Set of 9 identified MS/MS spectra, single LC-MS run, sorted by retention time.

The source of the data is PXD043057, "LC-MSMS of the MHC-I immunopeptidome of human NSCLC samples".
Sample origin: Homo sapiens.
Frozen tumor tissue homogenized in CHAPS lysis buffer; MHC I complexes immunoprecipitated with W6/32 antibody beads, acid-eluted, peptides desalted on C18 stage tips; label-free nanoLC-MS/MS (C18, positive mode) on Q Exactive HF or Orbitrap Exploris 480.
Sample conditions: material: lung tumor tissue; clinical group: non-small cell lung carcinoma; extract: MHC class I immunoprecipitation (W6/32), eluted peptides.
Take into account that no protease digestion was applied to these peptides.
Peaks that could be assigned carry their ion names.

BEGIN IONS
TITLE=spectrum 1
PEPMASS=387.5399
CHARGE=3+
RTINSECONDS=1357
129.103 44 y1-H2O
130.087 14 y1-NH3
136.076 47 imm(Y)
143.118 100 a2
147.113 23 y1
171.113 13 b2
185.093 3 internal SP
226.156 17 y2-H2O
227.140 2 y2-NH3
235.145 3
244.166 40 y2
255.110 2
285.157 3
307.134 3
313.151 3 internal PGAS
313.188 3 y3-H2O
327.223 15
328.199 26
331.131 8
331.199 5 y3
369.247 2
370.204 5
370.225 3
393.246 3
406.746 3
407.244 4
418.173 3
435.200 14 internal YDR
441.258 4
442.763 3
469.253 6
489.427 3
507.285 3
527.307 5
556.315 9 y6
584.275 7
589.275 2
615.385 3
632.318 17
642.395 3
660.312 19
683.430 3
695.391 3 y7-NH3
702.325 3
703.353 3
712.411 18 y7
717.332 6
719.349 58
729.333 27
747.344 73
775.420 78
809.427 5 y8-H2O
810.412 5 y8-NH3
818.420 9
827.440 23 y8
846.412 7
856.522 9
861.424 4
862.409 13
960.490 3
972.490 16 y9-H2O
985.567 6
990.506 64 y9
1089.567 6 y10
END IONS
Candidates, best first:
* AVYDRPGASPK - 99%
Chemical formula: C51H81N15O16
Organism: Homo sapiens

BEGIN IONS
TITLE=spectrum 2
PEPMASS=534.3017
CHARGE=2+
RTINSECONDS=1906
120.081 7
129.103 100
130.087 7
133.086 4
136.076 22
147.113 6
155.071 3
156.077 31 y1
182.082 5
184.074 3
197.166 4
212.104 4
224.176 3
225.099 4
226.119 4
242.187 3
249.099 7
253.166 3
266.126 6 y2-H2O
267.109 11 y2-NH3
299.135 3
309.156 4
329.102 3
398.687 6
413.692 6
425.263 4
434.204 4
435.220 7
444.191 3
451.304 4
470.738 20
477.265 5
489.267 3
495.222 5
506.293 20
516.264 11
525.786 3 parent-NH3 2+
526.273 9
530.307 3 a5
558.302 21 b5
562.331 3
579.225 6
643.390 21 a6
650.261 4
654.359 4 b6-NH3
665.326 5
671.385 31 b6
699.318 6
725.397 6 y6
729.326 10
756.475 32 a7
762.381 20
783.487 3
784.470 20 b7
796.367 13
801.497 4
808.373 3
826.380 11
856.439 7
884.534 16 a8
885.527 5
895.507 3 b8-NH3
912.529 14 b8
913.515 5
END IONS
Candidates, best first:
* RVSSQLIQH - 90%
* RLNSSLIQH - 10%
Another sequence also explains some of the peaks.
Chemical formula: C45H78N16O14
Organism: Homo sapiens

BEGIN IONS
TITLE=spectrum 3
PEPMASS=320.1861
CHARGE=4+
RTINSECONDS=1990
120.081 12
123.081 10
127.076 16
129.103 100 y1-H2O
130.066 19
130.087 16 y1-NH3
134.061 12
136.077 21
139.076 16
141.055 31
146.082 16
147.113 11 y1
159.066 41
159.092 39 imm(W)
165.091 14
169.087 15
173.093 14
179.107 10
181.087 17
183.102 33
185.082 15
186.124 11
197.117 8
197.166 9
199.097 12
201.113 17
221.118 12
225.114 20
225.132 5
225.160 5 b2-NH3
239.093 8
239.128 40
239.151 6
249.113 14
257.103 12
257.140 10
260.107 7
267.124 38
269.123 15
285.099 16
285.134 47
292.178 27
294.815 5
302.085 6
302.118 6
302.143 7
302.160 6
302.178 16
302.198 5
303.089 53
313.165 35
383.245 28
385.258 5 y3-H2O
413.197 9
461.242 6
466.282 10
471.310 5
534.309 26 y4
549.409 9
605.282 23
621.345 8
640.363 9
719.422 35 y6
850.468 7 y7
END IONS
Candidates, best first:
* KIWMGKMQKK - 90%
Chemical formula: C58H100N16O12S2
Organism: Homo sapiens

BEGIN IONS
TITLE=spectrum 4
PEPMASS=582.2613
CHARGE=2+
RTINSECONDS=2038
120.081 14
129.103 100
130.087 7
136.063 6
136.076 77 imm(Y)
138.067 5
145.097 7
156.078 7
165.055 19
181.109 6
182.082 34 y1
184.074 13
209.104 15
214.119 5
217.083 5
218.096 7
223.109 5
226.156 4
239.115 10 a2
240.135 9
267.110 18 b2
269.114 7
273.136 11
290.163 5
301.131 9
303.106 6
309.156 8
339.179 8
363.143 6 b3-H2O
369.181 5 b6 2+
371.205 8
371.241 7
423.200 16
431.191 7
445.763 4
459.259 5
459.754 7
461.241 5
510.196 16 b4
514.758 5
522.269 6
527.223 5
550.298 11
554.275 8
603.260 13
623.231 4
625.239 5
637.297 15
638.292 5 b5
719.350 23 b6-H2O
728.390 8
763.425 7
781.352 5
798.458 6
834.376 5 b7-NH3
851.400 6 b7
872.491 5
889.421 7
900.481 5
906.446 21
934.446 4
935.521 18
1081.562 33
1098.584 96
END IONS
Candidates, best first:
* HENEKVNMY - 99%
Chemical formula: C49H74N14O17S
Organism: Homo sapiens

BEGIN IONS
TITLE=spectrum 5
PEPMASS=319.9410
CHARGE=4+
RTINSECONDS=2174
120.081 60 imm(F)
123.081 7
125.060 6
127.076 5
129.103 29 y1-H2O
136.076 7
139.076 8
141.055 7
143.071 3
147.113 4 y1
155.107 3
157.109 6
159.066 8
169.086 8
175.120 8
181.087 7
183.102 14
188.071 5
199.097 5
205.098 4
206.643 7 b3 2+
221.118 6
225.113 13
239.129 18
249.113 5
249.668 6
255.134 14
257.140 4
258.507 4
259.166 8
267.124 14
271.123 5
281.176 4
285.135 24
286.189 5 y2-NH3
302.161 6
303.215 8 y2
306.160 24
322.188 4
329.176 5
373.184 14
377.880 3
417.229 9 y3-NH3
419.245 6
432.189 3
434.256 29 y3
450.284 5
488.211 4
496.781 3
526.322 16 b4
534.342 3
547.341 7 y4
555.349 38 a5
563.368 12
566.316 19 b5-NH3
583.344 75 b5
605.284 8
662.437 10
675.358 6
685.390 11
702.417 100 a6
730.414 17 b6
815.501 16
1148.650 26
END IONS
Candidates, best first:
* RVRNGFLMRK - 99%
Chemical formula: C55H97N21O12S
Organism: Homo sapiens

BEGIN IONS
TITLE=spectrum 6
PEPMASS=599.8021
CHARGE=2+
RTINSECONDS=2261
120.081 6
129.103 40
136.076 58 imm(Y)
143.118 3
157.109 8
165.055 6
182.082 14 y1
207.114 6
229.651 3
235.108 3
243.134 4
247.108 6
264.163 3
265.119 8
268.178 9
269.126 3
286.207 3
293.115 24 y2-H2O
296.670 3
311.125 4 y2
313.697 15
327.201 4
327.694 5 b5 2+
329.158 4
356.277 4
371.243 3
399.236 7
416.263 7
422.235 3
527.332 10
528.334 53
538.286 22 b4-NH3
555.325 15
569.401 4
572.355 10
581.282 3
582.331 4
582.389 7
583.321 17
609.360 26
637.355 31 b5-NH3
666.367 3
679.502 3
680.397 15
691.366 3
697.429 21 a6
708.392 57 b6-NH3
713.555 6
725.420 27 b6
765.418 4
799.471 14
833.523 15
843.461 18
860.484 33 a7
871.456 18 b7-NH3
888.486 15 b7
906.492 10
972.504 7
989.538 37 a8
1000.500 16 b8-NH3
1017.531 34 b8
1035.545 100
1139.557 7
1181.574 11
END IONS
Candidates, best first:
* RRQNVAYEY - 99%
Chemical formula: C52H79N17O16
Organism: Homo sapiens

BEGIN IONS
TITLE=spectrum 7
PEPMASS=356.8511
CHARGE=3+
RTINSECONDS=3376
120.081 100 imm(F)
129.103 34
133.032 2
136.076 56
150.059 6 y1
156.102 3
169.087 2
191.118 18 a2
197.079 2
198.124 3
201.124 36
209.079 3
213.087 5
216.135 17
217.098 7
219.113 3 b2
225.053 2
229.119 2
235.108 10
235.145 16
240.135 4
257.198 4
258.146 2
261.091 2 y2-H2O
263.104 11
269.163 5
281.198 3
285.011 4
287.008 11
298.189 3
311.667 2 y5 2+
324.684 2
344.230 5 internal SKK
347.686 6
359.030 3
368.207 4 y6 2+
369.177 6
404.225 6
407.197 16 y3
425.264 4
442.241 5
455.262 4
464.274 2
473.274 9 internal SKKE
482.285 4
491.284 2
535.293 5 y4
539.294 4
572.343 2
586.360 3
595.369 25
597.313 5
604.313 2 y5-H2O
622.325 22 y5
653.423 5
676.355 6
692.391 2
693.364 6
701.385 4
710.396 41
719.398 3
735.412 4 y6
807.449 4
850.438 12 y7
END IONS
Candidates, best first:
* AFDISKKEM - 99%
Chemical formula: C47H77N11O15S
Organism: Homo sapiens
Apparently also in the isolation window: VYPDGIRHI (3+), giving 269.163 -> y2 | 425.264 -> y3 | 595.369 -> y5 | 710.396 -> y6 | 807.449 -> y7

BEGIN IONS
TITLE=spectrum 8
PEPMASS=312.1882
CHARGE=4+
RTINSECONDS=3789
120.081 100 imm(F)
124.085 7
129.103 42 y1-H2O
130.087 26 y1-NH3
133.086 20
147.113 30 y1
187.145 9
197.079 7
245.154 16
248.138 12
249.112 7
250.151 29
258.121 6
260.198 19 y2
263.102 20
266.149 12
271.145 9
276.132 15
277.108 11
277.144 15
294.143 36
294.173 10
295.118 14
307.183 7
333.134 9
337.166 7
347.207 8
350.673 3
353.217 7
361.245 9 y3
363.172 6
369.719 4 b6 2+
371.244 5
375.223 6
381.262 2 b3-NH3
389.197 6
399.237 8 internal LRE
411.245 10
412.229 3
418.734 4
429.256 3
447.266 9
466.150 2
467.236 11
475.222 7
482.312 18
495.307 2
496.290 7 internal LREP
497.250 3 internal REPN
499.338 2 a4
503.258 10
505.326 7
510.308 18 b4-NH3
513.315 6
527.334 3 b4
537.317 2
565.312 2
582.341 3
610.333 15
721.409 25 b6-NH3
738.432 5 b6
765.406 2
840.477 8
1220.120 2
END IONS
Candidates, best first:
* KLREPNFTLK - 99%
Chemical formula: C57H96N16O15
Organism: Homo sapiens

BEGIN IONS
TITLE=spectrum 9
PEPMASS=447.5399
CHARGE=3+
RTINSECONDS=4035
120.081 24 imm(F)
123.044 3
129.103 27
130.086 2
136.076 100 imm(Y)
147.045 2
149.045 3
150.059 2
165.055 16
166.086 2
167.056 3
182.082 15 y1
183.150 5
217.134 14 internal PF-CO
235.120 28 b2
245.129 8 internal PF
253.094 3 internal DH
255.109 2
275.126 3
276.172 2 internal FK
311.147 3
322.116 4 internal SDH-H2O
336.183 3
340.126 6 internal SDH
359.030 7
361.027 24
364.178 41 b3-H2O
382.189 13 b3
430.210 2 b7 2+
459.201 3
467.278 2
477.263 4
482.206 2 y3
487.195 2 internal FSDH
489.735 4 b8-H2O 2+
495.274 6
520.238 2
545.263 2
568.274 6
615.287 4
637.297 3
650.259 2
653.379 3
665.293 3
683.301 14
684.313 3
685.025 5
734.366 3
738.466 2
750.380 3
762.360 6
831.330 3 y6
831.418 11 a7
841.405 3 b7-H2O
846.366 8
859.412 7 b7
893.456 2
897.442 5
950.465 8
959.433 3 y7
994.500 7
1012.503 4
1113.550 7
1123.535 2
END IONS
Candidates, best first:
* HPFKFSDHYY - 99%
Chemical formula: C66H81N15O16
Organism: Homo sapiens